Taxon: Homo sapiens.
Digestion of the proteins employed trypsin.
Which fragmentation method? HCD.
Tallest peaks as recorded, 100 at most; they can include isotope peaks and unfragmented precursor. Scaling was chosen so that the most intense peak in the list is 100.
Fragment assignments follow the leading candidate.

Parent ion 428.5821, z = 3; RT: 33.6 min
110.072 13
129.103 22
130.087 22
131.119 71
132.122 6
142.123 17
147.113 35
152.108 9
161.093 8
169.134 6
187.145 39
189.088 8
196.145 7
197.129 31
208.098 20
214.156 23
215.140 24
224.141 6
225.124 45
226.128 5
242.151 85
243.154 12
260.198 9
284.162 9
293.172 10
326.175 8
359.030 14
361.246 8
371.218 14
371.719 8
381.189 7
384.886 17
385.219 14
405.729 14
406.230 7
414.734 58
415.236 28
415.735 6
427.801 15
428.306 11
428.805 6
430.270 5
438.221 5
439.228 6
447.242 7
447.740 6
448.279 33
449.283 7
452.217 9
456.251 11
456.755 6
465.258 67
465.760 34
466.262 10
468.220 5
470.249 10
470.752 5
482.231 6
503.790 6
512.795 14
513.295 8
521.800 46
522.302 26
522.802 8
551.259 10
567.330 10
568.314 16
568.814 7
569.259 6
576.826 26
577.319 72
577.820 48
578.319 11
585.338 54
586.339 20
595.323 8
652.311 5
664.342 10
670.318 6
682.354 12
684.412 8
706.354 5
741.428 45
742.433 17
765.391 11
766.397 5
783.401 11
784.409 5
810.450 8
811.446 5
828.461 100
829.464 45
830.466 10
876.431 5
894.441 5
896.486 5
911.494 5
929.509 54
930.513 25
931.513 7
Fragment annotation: 147.11 [y1 +K] | 260.20 [y2 +I] | 361.25 [y3 +T] | 448.28 [y4 +S] | 585.34 [y5 +H] | 293.17 [y5^2+] | 684.41 [y6 +V] | 741.43 [y7 +G] | 371.22 [y7^2+] | 828.46 [y8 +S] | 414.73 [y8^2+] | 929.51 [y9 +T] | 465.26 [y9^2+] | 521.80 [y10^2+ +L] | 242.15 [b2 +LQ] | 129.10 [y1-H2O] | 130.09 [y1-NH3] | 430.27 [y4-H2O] | 567.33 [y5-H2O] | 568.31 [y5-NH3] | 810.45 [y8-H2O] | 405.73 [y8-H2O^2+] | 911.49 [y9-H2O] | 456.25 [y9-H2O^2+] | 512.80 [y10-H2O^2+] | 576.83 [y11-H2O^2+] | 577.32 [y11-NH3^2+] | 224.14 [b2-H2O] | 225.12 [b2-NH3] | 214.16 [a2] | 161.09 [int(TS-CO)] | 187.15 [int(LT-CO)] | 189.09 [int(TS)] | 197.13 [int(LT-H2O)] | 215.14 [int(LT)] | 381.19 [int(SGVH)] | 439.23 [int(HSTI)] | 110.07 [imm(H)] | 226.13 [b2-NH3 13C] | 243.15 [b2 13C] | 371.72 [y7^2+ 13C] | 406.23 [y8-H2O^2+ 13C] | 415.24 [y8^2+ 13C] | 415.74 [y8^2+ 13C2] | 449.28 [y4 13C] | 456.76 [y9-H2O^2+ 13C] | 465.76 [y9^2+ 13C] | 466.26 [y9^2+ 13C2] | 513.30 [y10-H2O^2+ 13C] | 522.30 [y10^2+ 13C] | 522.80 [y10^2+ 13C2] | 577.82 [y11-NH3^2+ 13C] | 578.32 [y11-NH3^2+ 13C2] | 586.34 [y5 13C] | 742.43 [y7 13C] | 811.45 [y8-H2O 13C] | 829.46 [y8 13C] | 830.47 [y8 13C2] | 930.51 [y9 13C] | 931.51 [y9 13C2]
Plausible peptides:
- LQLTSGVHSTIK | firm, 99%
Modifications: none
Molecular formula: C56H98N16O18
Calculated mass: 1282.7245 Da
Explained intensity: 78%
Bond coverage: 10 of 11
Order taken from the database: L1-Q2